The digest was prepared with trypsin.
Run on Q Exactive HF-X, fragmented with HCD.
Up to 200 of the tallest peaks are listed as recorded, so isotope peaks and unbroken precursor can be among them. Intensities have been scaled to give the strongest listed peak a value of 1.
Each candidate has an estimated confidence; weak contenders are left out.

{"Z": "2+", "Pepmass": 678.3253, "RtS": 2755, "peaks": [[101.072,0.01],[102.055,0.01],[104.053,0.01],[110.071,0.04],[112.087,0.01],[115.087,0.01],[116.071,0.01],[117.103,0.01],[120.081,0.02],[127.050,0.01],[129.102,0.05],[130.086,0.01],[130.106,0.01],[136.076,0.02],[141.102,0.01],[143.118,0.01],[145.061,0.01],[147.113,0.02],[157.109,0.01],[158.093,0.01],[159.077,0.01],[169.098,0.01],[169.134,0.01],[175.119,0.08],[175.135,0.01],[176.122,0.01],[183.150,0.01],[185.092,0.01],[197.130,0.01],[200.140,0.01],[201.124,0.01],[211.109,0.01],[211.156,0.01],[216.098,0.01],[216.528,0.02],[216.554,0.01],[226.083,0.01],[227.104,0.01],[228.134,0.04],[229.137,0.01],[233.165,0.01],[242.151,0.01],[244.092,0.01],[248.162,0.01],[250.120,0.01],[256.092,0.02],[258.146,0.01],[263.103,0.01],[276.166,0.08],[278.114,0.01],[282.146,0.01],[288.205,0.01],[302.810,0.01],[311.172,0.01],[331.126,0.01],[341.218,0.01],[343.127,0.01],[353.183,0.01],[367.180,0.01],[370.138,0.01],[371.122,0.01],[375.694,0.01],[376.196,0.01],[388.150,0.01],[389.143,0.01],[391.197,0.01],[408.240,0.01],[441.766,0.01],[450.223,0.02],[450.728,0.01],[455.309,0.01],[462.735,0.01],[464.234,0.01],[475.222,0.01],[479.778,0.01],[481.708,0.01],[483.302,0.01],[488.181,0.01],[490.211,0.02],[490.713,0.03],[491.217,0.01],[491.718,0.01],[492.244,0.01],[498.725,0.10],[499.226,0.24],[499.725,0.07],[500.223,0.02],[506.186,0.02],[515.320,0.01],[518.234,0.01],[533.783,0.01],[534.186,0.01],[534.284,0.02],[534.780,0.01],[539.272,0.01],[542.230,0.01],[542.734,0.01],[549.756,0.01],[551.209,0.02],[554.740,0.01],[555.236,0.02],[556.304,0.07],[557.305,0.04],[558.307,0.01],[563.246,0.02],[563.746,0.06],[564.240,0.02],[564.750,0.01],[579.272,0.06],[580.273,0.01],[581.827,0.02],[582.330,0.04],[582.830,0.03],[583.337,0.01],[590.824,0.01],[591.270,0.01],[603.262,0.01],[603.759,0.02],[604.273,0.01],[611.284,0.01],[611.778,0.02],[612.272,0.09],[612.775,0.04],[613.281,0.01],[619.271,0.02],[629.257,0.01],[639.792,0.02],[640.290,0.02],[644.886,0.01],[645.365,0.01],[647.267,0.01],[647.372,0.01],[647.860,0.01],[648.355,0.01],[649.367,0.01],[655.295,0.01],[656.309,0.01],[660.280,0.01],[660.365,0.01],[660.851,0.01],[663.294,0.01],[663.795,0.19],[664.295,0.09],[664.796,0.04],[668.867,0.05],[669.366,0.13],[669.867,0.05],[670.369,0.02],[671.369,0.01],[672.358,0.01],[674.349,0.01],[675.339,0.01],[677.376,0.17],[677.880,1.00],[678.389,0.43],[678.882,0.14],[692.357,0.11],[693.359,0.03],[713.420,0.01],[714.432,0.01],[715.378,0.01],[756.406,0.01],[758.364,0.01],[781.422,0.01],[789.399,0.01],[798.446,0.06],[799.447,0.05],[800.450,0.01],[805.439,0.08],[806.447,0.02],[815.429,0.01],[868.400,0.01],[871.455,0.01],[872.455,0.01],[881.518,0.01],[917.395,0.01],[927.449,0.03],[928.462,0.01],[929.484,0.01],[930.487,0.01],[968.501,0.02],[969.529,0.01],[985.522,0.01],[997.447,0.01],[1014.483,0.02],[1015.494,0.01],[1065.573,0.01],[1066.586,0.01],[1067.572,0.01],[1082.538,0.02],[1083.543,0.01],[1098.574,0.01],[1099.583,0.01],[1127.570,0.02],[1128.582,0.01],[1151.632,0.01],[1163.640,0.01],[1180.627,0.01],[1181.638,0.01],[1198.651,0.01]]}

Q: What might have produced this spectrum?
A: GSENYILSTDTR (confident)

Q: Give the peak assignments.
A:
imm(E) 102.055
imm(R-NH3) 112.087
b2-H2O 127.050
imm(Y) 136.076
b2 145.061
y1-H2O 157.109
y1-NH3 158.093
y1 175.119
y1 13C 176.122
b3-H2O 256.092
y2 276.166
internal SEN 331.126
b4-H2O 370.138
b4-NH3 371.122
b4 388.150
y3 391.197
y4 492.244
b5-NH3 534.186
b5 551.209
y5 579.272
y5 13C 580.273
b6-NH3 647.267
y6-H2O 674.349
y6 692.357
y6 13C 693.359
y7 805.439
y7 13C 806.447
y8 968.501
y9 1082.538
y9 13C 1083.543